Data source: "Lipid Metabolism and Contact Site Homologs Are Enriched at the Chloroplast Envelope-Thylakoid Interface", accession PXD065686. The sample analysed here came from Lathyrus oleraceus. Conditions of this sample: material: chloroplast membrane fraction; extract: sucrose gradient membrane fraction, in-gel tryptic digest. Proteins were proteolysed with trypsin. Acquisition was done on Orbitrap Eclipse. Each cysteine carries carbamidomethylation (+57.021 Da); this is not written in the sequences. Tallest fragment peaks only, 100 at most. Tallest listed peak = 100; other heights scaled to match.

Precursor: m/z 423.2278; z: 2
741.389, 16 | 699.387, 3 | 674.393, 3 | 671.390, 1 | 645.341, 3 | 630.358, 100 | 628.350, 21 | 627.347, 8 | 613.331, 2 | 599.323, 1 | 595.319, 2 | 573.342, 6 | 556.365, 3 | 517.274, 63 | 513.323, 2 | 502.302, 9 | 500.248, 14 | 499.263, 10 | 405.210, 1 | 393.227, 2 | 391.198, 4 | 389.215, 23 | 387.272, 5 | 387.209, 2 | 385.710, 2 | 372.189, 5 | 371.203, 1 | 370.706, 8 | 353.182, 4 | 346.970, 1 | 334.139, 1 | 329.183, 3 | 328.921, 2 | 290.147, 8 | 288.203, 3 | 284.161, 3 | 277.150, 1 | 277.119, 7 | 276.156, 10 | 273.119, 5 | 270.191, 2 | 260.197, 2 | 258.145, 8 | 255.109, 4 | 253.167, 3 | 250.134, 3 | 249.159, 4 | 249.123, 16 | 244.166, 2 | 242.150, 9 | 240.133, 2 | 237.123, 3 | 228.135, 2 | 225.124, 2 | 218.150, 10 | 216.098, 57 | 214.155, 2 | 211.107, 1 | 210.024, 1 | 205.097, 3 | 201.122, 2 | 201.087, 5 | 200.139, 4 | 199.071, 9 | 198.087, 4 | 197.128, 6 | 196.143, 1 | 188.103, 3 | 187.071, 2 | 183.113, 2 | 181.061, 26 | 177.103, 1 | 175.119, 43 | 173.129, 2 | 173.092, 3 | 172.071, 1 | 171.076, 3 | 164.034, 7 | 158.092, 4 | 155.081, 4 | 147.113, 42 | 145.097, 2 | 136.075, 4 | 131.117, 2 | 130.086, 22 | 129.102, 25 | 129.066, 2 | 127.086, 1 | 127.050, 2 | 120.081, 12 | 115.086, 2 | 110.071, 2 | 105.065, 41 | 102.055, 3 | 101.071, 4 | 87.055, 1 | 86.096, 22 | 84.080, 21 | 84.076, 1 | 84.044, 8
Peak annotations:
175.119: y1 +R
290.147: y2 +D
389.215: y3 +V
517.274: y4 +Q
630.358: y5 +I
216.098: b2 +SQ
329.183: b3 +I
158.092: y1-17
273.119: y2-17
371.203: y3-18
372.189: y3-17
499.263: y4-18
500.248: y4-17
250.134: y4-18^2
613.331: y5-17
741.389: y6-17
370.706: y6-18^2
198.087: b2-18
199.071: b2-17
188.103: a2
200.139: internal QV-28
214.155: internal QI-28
228.135: internal QV
242.150: internal QI
84.044: immonium Q-17
86.096: immonium L/I
101.071: immonium Q
Potential peptides:
1. SQIQVDR [0.99]
Mods: none
Error: +0.9 ppm
Share of listed intensity explained: 50%
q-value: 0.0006
Protein's organism: Pisum sativum
Precursor neutral mass: 844.441 Da
Residues the ladder does not order: S1-Q2